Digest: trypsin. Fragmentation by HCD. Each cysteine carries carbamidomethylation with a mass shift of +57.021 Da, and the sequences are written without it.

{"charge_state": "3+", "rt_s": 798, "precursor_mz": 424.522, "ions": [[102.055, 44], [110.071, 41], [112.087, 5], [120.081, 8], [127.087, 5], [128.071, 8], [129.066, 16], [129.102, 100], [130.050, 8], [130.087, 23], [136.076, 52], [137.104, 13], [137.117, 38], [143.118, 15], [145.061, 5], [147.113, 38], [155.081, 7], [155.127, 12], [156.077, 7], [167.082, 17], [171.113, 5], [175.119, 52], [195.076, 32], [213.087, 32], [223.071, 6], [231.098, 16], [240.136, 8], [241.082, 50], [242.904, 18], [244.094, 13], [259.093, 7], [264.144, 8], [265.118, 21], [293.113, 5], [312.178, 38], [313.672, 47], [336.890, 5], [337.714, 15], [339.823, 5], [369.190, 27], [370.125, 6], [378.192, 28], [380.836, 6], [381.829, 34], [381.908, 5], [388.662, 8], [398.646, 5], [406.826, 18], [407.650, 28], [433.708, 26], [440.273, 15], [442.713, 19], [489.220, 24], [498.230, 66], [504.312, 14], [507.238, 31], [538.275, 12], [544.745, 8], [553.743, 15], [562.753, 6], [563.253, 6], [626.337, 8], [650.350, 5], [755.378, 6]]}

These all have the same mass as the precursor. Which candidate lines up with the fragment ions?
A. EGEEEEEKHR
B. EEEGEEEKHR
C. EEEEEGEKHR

It is C, EEEEEGEKHR. How many b and y ions match? 3 for A, 6 for B and 10 for C.

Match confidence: very strong
Fragment assignments:
  175.119 y1+
  312.178 y2+
  440.273 y3+
  626.337 y5+
  313.672 y5++
  755.378 y6+
  378.192 y6++
  442.713 y7++
  507.238 y8++
  259.093 b2+
  369.190 y6-H2O++
  433.708 y7-H2O++
  498.230 y8-H2O++
  562.753 y9-H2O++
  241.082 b2-H2O+
  370.125 b3-H2O+
  102.055 a1+
  231.098 a2+
  110.071 immonium H
  112.087 immonium R-NH3
  563.253 y9-H2O++ 13C